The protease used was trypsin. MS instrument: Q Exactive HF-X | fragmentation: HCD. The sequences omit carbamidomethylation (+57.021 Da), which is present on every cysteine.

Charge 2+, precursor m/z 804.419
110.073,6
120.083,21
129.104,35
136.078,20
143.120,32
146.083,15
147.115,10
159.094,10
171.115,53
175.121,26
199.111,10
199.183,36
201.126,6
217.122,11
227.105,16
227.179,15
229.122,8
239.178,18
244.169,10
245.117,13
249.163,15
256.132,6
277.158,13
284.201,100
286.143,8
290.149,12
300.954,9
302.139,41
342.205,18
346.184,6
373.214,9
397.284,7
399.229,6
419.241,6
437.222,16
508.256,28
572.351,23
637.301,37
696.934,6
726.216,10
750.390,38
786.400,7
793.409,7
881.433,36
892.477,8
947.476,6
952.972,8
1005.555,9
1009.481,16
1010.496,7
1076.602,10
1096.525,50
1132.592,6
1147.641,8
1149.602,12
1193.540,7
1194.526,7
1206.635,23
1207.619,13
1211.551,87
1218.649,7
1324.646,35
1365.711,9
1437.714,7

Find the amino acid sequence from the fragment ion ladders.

Taking the precursor at m/z 804.419 with its charge of 2+, we get a neutral mass of 1606.823 Da.

For the y series, read from the C-terminus and start from water plus a proton (19.018):
y1 175.121: +156.103 = R
y2 290.149: +115.028 = D
y3 437.222: +147.073 = F
y4 508.256: +71.034 = A
y5 637.301: +129.045 = E
y6 750.390: +113.089 = L/I
y7 881.433: +131.043 = M
y8 1009.481: +128.048 = Q
y9 1096.525: +87.044 = S
y10 1211.551: +115.026 = D
y11 1324.646: +113.095 = L/I
y12 1437.714: +113.068 = L/I
Step from the last y ion to MH+: 170.12 = perhaps A + V, or G + L/I (order unknown)

b series, N-terminal residue first, counted from a proton (1.007):
b2 171.115: +170.108 = perhaps A + V, or G + L/I (order unknown)
b3 284.201: +113.086 = L/I
b4 397.284: +113.083 = L/I

Reading, N- to C-terminus: (170.108 Da)LLDSQMLEAFDR (unresolved stretches are given as masses). Mass does not tell L from I, so L stands for either.

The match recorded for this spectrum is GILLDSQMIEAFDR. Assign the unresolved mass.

170.108 Da is GI, whose residues add up to 170.106.
Peptide mass: 1606.802 Da (calculated).

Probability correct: 0.99
Ion assignments: {"imm(F)": 120.08, "a2": 143.12, "b2": 171.12, "y1": 175.12, "internal IL-CO": 199.18, "internal LD-CO": 201.13, "internal IL": 227.18, "internal LD": 229.12, "b3": 284.20, "y2": 290.15, "internal LLD": 342.21, "b4": 397.28, "y3": 437.22, "y4": 508.26, "y5": 637.30, "y6": 750.39, "y7": 881.43, "y8": 1009.48, "y9": 1096.53, "y10-H2O": 1193.54, "y10-NH3": 1194.53, "y10": 1211.55, "y11": 1324.65, "y12": 1437.71}